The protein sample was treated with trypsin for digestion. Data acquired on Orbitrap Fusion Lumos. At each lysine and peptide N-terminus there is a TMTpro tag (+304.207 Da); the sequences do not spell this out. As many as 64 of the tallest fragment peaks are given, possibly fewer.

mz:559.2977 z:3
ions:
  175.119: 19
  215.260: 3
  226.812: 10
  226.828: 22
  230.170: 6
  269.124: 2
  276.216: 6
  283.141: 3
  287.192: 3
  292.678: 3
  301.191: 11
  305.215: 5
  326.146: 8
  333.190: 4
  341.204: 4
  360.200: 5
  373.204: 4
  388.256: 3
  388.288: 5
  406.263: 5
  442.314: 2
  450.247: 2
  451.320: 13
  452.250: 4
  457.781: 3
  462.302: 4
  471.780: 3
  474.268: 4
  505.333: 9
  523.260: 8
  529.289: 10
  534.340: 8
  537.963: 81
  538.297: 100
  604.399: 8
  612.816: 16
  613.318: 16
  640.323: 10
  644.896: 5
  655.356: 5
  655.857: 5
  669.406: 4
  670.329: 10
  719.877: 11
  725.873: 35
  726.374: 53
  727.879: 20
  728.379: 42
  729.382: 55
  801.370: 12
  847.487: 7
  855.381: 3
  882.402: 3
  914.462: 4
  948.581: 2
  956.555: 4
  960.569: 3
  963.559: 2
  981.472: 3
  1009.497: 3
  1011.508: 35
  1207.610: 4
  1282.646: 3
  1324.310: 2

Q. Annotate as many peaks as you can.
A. 175.119 = y(1), 305.215 = tag ion, 333.190 = b(3)^2+, 360.200 = y(3), 373.204 = b(4)-17^2+, 452.250 = b(1), 523.260 = y(4), 537.963 = precursor-64^3+, 538.297 = precursor-64^3+ isotope, 612.816 = y(10)^2+, 613.318 = y(10)^2+ isotope, 670.329 = y(5), 801.370 = y(6), 914.462 = y(7), 1011.508 = y(8), 1207.610 = y(10)-17

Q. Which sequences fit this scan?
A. M(+15.99)GRPLMFYGQR 99%